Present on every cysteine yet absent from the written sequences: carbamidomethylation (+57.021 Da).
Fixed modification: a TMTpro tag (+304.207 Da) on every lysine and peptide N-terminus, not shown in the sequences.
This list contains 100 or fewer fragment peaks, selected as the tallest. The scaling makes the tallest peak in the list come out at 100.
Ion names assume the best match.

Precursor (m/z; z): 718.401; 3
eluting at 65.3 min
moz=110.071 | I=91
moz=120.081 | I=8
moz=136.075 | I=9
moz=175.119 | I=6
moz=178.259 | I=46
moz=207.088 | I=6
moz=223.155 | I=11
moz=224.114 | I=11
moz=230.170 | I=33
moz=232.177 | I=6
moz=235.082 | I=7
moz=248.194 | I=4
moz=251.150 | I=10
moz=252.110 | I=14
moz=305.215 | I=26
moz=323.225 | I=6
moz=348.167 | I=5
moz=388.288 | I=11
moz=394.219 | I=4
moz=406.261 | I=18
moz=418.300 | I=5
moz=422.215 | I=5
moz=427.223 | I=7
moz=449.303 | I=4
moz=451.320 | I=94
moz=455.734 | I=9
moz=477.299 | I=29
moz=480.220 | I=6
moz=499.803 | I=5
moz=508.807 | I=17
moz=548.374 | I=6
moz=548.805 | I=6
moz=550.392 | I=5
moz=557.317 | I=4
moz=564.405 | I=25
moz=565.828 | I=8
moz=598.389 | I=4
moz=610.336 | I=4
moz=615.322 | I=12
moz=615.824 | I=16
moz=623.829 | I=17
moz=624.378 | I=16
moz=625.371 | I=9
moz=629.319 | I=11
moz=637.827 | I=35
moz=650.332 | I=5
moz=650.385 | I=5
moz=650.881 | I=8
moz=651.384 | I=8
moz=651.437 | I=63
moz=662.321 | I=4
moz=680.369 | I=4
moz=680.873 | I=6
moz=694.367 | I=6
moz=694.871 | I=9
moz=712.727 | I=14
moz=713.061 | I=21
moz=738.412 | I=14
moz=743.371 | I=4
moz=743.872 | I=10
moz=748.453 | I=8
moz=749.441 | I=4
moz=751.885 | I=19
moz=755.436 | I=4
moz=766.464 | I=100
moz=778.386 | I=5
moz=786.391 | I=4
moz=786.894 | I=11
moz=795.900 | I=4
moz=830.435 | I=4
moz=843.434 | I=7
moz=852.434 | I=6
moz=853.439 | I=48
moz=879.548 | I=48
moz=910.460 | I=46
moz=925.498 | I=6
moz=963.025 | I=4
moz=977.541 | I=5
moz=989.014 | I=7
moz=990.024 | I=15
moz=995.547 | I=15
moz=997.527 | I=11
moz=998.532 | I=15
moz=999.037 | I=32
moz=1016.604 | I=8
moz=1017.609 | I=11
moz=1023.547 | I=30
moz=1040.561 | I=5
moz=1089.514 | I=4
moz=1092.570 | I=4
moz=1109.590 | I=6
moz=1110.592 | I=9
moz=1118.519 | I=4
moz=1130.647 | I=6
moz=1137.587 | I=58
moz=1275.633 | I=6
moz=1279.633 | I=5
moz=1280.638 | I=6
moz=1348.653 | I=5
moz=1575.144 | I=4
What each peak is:
451.320	y1
564.405	y2
651.437	y3
766.464	y4
879.548	y5
1016.604	y6
508.807	y6++
1130.647	y7
565.828	y7++
650.881	y9++
406.261	b1
477.299	b2
738.412	b4
853.439	b5
910.460	b6
1023.547	b7
1137.587	b8
637.827	b9++
694.367	b10++
751.885	b11++
748.453	y4-H2O
749.441	y4-NH3
499.803	y6-H2O++
557.317	y7-NH3++
830.435	y12-NH3++
629.319	b9-NH3++
743.371	b11-NH3++
786.391	b12-H2O++
843.434	b13-NH3++
449.303	a2
995.547	a7
1109.590	a8
712.727	p-NH3+++
223.155	int(HL-CO)
224.114	int(NH-CO)
251.150	int(HL)
252.110	int(NH)
422.215	int(GLNH)
480.220	int(NHLD)
110.071	immonium H
120.081	immonium F
305.215	cleaved tag
651.384	y9++ M+1
694.871	b10++ M+1
713.061	p-NH3+++ M+1
1110.592	a8 M+1
Best hit: TAFNDGLNHLDSLK
Posterior probability: 99%
Close rivals: n/a
PTMs: only the fixed ones
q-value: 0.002
Cleavage: one end was not made by the enzyme

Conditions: The sample analysed here came from Mus musculus. Sample details: material: heart. Proteolytic enzyme: trypsin. Measured on Orbitrap Fusion Lumos (HCD).